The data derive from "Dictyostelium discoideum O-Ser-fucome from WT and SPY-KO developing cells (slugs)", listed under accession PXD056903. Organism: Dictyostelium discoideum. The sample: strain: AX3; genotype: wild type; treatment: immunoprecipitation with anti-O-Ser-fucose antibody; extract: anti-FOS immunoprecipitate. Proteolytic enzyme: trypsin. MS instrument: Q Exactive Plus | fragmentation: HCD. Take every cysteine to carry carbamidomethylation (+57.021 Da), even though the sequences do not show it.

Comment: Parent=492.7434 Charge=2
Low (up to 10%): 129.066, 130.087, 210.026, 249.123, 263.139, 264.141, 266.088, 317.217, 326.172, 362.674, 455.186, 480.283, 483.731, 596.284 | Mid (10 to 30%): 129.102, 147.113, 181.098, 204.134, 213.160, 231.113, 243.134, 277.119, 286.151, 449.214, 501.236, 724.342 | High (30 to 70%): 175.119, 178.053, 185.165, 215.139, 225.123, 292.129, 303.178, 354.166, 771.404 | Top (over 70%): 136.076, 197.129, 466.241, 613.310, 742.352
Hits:
- ELEFYQR	99%
Molecular formula: C45H65N11O14
Cleavages seen: 5 of 6
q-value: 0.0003
Protein: Small ribosomal subunit protein eS8 (rps8, Q54E24)
Residues: 196-202
Organism: Dictyostelium discoideum
Neutral mass: 983.472 Da
Order not shown by the fragments: E1-L2
Interpreted peaks: 175.119 is y1; 303.178 is y2; 466.241 is y3; 613.310 is y4; 742.352 is y5; 243.134 is b2; 286.151 is y2-NH3; 449.214 is y3-NH3; 596.284 is y4-NH3; 724.342 is y5-H2O; 362.674 is y5-H2O²⁺; 225.123 is b2-H2O; 354.166 is b3-H2O; 501.236 is b4-H2O; 215.139 is a2; 249.123 is int. EF-CO; 277.119 is int. EF; 292.129 is int. YQ; 136.076 is immonium Y